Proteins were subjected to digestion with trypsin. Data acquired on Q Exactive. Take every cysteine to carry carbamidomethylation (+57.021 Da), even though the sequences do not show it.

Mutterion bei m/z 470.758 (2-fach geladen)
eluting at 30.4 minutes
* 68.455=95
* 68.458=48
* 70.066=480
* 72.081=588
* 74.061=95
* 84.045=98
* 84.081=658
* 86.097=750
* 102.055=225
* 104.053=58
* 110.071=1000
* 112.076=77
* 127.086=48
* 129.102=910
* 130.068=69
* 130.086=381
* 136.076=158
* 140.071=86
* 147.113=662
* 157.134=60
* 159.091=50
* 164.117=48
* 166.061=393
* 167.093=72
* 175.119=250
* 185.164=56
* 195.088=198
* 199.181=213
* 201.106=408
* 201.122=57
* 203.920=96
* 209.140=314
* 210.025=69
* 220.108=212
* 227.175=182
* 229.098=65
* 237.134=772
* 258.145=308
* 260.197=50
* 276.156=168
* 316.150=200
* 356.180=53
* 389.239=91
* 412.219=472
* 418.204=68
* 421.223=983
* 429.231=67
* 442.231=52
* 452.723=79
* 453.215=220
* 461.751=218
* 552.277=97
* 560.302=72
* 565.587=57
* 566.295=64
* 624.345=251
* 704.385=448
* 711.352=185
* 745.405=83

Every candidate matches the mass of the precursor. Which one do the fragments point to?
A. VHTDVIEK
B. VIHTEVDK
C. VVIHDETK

A. b and y ions matched in the spectrum: 7 for A, 2 for B and 2 for C.

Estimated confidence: 0.99
Peak assignments:
147.11	y(1)
276.16	y(2)
389.24	y(3)
704.39	y(6)
421.22	y(7)++
237.13	b(2)
552.28	b(5)
129.10	y(1)-H2O
130.09	y(1)-NH3
258.15	y(2)-H2O
412.22	y(7)-H2O++
209.14	a(2)
461.75	p-H2O++
316.15	int TDV
429.23	int TDVI
72.08	immonium V
74.06	immonium T
84.05	immonium E-H2O
84.08	immonium K-NH3
86.10	immonium L/I
102.06	immonium E
110.07	immonium H